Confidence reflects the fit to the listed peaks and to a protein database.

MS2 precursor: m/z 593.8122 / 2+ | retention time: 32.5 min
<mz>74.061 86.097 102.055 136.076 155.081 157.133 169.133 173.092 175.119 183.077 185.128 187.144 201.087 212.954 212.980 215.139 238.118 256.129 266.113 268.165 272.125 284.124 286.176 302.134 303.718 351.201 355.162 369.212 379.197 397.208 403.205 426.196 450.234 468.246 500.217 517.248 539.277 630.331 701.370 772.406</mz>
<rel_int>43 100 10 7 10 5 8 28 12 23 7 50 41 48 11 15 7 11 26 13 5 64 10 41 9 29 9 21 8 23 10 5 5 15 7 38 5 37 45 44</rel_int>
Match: EATIAAINNNR, very strong
Explained intensity: 76%
Bonds covered: 8 of 10
Measured neutral mass: 1185.610 Da
Stretches of unproven order: E1-A2
Annotation: 74.061 = imm T | 86.097 = imm L/I | 102.055 = a1+ | 157.133 = int. IA-CO | 173.092 = a2+ | 175.119 = y1+ | 183.077 = b2-H2O+ | 185.128 = int. IA | 187.144 = int. TI-CO | 201.087 = b2+ | 215.139 = int. TI | 268.165 = int. ATI-H2O | 284.124 = b3-H2O+ | 286.176 = int. ATI | 302.134 = b3+ | 397.208 = b4-H2O+ | 403.205 = y3+ | 468.246 = b5-H2O+ | 500.217 = y4-NH3+ | 517.248 = y4+ | 539.277 = b6-H2O+ | 630.331 = y5+ | 701.370 = y6+ | 772.406 = y7+

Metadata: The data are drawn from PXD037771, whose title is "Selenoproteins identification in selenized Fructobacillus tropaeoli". The sample comes from Fructobacillus tropaeoli. Conditions of this sample: strain: CRL 2034; material: cell-free extract; medium: MRSf; time: 24 h growth; extract: size-exclusion chromatography selenium peak fraction, trypsin digest. The peptides come from proteins digested with trypsin. Mass spectrometer: Q Exactive HF. Fragmentation method: HCD.